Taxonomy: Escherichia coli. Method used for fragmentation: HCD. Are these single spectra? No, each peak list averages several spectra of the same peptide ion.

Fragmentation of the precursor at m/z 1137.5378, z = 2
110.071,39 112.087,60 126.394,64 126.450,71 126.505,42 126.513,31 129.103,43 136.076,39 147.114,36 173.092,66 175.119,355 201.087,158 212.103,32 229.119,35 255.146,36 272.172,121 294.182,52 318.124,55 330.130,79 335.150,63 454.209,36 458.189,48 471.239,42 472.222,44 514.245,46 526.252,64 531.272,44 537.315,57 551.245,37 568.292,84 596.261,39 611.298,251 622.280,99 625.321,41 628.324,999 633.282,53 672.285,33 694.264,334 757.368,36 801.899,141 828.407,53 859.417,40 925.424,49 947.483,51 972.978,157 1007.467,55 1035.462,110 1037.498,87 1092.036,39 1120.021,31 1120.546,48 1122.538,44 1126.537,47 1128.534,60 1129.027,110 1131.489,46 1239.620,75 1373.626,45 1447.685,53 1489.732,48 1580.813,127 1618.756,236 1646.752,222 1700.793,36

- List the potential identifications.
  AEEAGVDLVEISPNAEPPVC(+57.02)R, carrying a sodium ion in place of a proton (+21.982 Da) at an undetermined site
Confidence: confident

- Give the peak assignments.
  y1 (175.119); y2 (335.150); y4 (531.272); y5 (628.324); y6 (757.368); y7 (828.407); y10 (1126.537); y11 (1239.620); y14 (1580.813); y15(2+) (859.417); y18(2+) (972.978); y19(2+) (1037.498); b2 (201.087); b3 (330.130); b5 (458.189); b7 (694.264); b10 (1035.462); b16 (1646.752); y2-NH3 (318.124); y4-NH3 (514.245); y5-NH3 (611.298); y8-NH3 (925.424); y15-NH3 (1700.793); a2 (173.092); a10 (1007.467); a16 (1618.756); prec-H2O(2+) (1128.534); prec-NH3(2+) (1129.027); internal-PN (212.103); internal-VE (229.119); internal-PPV (294.182); internal-PPVC(+57.02) (454.209); Imm-R-NH3 (112.087)

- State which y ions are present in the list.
  y1, y2, y4, y5, y6, y7, y10, y11, y14, y15, y18 and y19.

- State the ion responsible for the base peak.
  The ion y5 gives the peak at m/z 628.324; it corresponds to the last 5 residues (PPVCR), charge 1+.

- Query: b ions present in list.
  b2, b3, b5, b7, b10 and b16.